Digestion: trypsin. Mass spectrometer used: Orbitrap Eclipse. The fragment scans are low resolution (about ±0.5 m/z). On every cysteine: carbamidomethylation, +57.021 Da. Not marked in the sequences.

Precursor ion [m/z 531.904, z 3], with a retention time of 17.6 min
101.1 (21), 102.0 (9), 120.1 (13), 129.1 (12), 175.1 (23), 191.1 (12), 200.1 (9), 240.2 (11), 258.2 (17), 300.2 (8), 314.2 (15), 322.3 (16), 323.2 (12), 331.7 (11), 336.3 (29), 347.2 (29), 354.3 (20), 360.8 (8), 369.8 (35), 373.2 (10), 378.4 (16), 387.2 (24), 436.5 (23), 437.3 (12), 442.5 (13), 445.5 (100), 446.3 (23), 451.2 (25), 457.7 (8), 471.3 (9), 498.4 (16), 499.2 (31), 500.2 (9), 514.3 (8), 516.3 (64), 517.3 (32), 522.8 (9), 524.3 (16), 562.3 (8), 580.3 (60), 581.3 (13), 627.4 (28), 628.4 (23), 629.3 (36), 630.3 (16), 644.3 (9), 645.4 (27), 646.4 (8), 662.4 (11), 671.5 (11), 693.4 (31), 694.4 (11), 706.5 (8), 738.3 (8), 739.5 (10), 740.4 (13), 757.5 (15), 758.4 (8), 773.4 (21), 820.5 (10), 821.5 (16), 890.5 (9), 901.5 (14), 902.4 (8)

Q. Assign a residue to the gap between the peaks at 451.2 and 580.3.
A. They sit 129.1 apart, and that matches glutamate (E) (residue mass 129.0).

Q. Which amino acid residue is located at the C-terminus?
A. Arginine, R.

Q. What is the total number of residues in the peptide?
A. Residues: 12.

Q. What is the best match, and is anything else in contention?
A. ESHYQQQLEEM(+15.99)R (0.99)

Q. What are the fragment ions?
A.
- y1, 175.1
- y2, 322.3
- y3, 451.2
- y4, 580.3
- y5, 693.4
- y6, 821.5
- b5, 645.4
- b6, 773.4
- b6 2+, 387.2
- b7, 901.5
- y4-H2O, 562.3
- b4-H2O, 499.2
- b5-H2O, 627.4
- b6-H2O 2+, 378.4
- b4-H2O isotope, 500.2
- y4 isotope, 581.3
- b5 isotope, 646.4
- y5 isotope, 694.4
- b7 isotope, 902.4